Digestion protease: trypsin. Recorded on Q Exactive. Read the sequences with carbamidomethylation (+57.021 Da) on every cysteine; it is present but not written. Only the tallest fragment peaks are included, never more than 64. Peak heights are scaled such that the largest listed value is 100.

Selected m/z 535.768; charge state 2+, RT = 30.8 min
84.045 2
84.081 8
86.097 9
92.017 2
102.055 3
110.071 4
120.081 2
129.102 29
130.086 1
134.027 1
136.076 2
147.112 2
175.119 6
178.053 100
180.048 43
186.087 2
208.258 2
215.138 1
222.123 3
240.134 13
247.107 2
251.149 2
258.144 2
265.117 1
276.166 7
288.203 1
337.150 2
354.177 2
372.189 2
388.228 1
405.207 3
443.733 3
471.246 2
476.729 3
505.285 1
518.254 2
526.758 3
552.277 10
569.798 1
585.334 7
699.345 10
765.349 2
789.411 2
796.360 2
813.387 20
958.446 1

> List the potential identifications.
1. EKNFFETR, 99%

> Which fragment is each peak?
ion	m/z
y6	813.387
b2-H2O	240.134
y4	552.277
y5	699.345
imm. K-NH3	84.081
y2	276.166
y1	175.119
p-H2O++	526.758
y3	405.207
a1	102.055
imm. E-H2O	84.045
y6-NH3	796.360
imm. F	120.081
b3-H2O	354.177
y7++	471.246
b3	372.189
b2	258.144

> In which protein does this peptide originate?
Ribonucleoside-diphosphate reductase subunit beta (RAM_14630, A0A9R0U860), residues 337 to 344.

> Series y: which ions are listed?
y1, y2, y3, y4, y5, y6 and y7.